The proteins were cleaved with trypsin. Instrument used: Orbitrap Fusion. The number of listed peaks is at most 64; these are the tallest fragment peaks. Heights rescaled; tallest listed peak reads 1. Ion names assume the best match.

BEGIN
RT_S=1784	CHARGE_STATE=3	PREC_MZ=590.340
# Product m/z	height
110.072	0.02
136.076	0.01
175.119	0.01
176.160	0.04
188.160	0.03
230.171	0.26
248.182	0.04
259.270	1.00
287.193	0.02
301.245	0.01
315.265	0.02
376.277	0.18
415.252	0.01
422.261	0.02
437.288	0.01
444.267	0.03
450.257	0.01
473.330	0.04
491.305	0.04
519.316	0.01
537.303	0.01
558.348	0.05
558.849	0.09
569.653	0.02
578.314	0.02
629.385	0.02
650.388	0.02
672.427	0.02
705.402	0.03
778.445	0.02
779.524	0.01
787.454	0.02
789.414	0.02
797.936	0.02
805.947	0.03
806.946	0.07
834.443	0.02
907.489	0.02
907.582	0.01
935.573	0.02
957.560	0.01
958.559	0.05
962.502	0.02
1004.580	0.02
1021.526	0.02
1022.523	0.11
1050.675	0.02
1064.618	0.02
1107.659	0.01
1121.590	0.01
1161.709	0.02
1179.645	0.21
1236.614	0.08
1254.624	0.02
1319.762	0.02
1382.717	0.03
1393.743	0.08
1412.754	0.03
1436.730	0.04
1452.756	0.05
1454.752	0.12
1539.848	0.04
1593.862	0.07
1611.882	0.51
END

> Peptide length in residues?
The peptide is 9 residues long.

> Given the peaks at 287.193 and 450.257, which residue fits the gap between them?
The interval measures 163.064 and matches tyrosine (Y), residue mass 163.063.

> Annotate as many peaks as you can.
136.076 is Imm-Y, 230.171 is tag ion, 287.193 is b1, 376.277 is y1, 422.261 is a2, 450.257 is b2, 491.305 is y2, 705.402 is y4, 779.524 is a3, 834.443 is y5, 907.582 is a4, 935.573 is b4, 962.502 is y6, 1064.618 is b5, 1179.645 is b6, 1319.762 is y7, 1393.743 is b8

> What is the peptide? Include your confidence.
(+229.16)-GYK(+229.16)QEDVDK(+229.16)
Estimated probability: 0.99
Other possibilities: nothing close

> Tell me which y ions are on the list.
y1, y2, y4, y5, y6 and y7.